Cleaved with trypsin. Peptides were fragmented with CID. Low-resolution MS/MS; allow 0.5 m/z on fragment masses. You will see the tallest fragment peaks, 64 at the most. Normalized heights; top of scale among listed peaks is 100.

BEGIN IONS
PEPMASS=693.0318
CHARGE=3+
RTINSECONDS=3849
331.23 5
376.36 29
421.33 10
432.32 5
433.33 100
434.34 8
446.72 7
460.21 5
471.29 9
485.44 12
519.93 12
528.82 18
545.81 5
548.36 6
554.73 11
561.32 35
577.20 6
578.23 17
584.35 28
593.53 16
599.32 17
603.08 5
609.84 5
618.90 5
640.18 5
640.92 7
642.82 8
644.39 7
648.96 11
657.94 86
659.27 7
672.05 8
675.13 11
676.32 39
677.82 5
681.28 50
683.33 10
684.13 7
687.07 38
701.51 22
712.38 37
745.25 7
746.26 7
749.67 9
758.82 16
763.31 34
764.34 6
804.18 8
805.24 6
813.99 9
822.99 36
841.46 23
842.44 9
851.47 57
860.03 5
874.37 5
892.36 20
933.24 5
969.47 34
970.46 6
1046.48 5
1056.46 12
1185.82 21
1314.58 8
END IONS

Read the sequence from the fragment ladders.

Precursor m/z 693.0318 at 3+ works out to 2076.074 Da neutral mass.

With water plus a proton (19.018) as the starting point, the y ladder from the C-terminus reads:
y1 376.36: +357.34 = K(+229.16)
y2 433.33: +56.97 = G
y3 561.32: +127.99 = Q
y4 676.32: +115.00 = D
y5 763.31: +86.99 = S
y6 892.36: +129.05 = E
Step from the last y ion to MH+: 1184.72 = a gap, left open

b-ion ladder, read starting at the N-terminus, from a single proton (1.007):
b? 471.29: +470.28 = a gap that fits L/I + Q, after taking off the terminal +229.16 (order open)
b? 599.32: +128.03 = Q
b? 712.38: +113.06 = L/I
b? 841.46: +129.08 = E
b? 969.47: +128.01 = Q
b? 1056.46: +86.99 = S
b? 1314.58: +258.12 = tentatively E + E

Across the two ladders, b 1056.46 to the complement of y 892.36: 129.27 = E

These steps get as far as [gap 470.28]QLEQSEESDQGK(tmt), leaving the gaps open. Leu and Ile weigh the same, so both are written L.

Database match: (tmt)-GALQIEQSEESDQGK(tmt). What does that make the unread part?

- (tmt)-GAL: calculated 470.306, observed 470.28
The peptide's calculated mass is 2076.074 Da.

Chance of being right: 0.99
Peak labels:
  376.36 y1
  433.33 y2
  561.32 y3
  676.32 y4
  763.31 y5
  892.36 y6
  446.72 y6++
  554.73 y8++
  618.90 y9++
  683.33 y10++
  804.18 y12++
  471.29 b3
  599.32 b4
  712.38 b5
  841.46 b6
  421.33 b6++
  969.47 b7
  485.44 b7++
  1056.46 b8
  528.82 b8++
  593.53 b9++
  1314.58 b10
  657.94 b10++
  701.51 b11++
  758.82 b12++
  822.99 b13++
  851.47 b14++
  659.27 y4-NH3
  745.25 y5-H2O
  746.26 y5-NH3
  874.37 y6-H2O
  545.81 y8-H2O++
  609.84 y9-H2O++
  519.93 b8-H2O++
  584.35 b9-H2O++
  648.96 b10-H2O++
  813.99 b13-H2O++
  687.07 prec-H2O+++
  434.34 y2 M+1
  764.34 y5 M+1
  842.44 b6 M+1
  970.46 b7 M+1